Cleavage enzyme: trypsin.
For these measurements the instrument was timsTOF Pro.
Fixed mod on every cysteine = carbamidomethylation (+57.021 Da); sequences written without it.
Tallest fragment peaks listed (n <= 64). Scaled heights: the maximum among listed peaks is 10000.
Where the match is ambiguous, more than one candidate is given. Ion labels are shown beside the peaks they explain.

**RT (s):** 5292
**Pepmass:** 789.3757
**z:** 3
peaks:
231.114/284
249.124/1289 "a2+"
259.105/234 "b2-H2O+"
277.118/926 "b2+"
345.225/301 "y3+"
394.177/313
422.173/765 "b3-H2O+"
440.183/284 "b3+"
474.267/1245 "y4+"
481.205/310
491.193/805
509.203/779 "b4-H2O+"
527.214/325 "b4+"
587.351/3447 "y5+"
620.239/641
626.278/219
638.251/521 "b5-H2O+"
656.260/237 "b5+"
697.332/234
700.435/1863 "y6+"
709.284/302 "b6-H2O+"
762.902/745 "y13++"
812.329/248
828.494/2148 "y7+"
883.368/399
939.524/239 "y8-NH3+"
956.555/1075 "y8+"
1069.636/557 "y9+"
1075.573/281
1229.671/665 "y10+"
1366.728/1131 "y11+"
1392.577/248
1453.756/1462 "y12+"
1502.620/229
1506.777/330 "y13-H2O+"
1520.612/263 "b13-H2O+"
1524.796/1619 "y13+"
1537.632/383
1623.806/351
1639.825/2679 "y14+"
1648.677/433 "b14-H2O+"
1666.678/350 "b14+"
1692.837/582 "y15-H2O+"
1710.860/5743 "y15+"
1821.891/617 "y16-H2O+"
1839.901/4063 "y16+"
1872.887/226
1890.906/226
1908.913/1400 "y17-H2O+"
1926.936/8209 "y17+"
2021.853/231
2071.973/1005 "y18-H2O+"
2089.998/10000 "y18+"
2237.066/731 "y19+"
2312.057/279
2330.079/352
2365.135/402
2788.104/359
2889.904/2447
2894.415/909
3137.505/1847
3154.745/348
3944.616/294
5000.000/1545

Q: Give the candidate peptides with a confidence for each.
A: EFYSEADASHCIQQILEAVR
Est. probability: 0.99

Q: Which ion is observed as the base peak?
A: The m/z 2089.998 peak is y18+, meaning the last 18 residues (YSEADASHCIQQILEAVR), charge 1+.